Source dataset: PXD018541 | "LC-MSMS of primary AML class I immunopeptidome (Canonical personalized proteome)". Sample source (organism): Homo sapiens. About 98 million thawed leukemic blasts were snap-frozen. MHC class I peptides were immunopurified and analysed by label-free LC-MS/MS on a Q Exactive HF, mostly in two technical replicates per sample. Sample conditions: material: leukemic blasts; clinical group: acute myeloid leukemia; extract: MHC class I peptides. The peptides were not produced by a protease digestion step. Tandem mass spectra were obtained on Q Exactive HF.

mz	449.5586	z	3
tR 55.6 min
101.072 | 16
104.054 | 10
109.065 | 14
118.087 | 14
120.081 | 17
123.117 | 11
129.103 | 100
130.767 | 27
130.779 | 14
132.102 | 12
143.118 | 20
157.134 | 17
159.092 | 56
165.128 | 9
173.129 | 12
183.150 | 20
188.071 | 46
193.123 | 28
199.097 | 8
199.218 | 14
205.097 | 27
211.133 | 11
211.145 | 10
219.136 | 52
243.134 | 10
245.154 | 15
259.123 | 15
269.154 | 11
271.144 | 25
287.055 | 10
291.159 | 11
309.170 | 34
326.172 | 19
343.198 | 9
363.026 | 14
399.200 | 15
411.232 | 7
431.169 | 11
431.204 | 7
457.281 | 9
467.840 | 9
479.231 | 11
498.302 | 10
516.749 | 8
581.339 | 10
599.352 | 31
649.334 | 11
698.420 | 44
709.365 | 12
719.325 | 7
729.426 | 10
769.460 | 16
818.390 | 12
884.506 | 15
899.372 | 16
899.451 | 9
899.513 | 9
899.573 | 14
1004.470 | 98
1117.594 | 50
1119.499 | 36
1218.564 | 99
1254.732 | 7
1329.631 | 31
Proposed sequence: KVDERWRDGW (prob. 99%)
Calculated mass: 1345.6527 Da
Precursor error: +0.9 ppm
Explained intensity: 28%
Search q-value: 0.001
Taxon: Homo sapiens
Observed mass: 1345.654 Da
Residues whose order the peaks leave open: E4-R5, W6-G9
Assignments:
101.072 | 16 [?]
104.054 | 10 [?]
109.065 | 14 [?]
118.087 | 14 [?]
120.081 | 17 [?]
123.117 | 11 [?]
129.103 | 100 [?]
130.767 | 27 [?]
130.779 | 14 [?]
132.102 | 12 [?]
143.118 | 20 [?]
157.134 | 17 [?]
159.092 | 56 [immonium W]
165.128 | 9 [?]
173.129 | 12 [?]
183.150 | 20 [?]
188.071 | 46 [?]
193.123 | 28 [?]
199.097 | 8 [?]
199.218 | 14 [?]
205.097 | 27 [y1]
211.133 | 11 [?]
211.145 | 10 [b2-NH3]
219.136 | 52 [?]
243.134 | 10 [?]
245.154 | 15 [?]
259.123 | 15 [?]
269.154 | 11 [?]
271.144 | 25 [?]
287.055 | 10 [?]
291.159 | 11 [?]
309.170 | 34 [?]
326.172 | 19 [b3-NH3]
343.198 | 9 [b3]
363.026 | 14 [?]
399.200 | 15 [b6-NH3^2+]
411.232 | 7 [?]
431.169 | 11 [?]
431.204 | 7 [?]
457.281 | 9 [?]
467.840 | 9 [?]
479.231 | 11 [?]
498.302 | 10 [?]
516.749 | 8 [?]
581.339 | 10 [?]
599.352 | 31 [?]
649.334 | 11 [?]
698.420 | 44 [?]
709.365 | 12 [?]
719.325 | 7 [y5]
729.426 | 10 [?]
769.460 | 16 [?]
818.390 | 12 [?]
884.506 | 15 [?]
899.372 | 16 [?]
899.451 | 9 [?]
899.513 | 9 [?]
899.573 | 14 [?]
1004.470 | 98 [y7]
1117.594 | 50 [?]
1119.499 | 36 [y8]
1218.564 | 99 [y9]
1254.732 | 7 [?]
1329.631 | 31 [?]